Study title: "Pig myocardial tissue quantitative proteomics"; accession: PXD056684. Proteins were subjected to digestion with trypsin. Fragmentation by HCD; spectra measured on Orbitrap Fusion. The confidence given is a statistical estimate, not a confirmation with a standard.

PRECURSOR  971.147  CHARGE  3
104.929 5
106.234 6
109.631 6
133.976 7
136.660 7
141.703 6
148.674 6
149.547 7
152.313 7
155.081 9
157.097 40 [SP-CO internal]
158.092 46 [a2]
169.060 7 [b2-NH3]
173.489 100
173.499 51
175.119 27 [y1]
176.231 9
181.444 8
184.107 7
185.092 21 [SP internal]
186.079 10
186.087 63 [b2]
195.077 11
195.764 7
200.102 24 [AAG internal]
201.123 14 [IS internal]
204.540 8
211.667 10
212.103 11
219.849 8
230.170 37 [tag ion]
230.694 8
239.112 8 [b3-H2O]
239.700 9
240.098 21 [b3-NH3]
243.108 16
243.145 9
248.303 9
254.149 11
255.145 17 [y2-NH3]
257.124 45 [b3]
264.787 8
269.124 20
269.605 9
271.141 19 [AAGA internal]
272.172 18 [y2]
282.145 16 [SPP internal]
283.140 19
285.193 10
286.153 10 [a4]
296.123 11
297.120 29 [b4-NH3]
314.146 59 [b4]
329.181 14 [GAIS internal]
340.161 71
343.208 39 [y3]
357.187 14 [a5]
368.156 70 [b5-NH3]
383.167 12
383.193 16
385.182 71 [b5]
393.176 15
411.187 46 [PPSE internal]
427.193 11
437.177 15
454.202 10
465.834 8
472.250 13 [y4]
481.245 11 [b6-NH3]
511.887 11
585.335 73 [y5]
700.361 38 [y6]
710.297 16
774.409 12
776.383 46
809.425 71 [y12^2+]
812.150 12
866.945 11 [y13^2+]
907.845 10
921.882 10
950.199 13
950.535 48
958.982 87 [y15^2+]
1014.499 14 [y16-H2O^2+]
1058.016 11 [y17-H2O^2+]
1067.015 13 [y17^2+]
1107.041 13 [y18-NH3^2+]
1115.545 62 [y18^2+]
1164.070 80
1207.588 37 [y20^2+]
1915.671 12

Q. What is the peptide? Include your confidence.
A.
#1 NAAGAISPPSEPSDAITC(+57.02)K(+229.16)DDIEAPR [99%]

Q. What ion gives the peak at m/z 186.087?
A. The annotation at m/z 186.087 is b2, which stands for the first 2 residues (NA), charge 1+.

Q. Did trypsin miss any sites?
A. Number missed: 1, directly after K19.

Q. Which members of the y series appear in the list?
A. y1, y2, y3, y4, y5, y6, y12, y13, y15, y17, y18 and y20.

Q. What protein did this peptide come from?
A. Titin (A0A480SN35), residues 16210 to 16235; number of other genes with the same peptide: 19.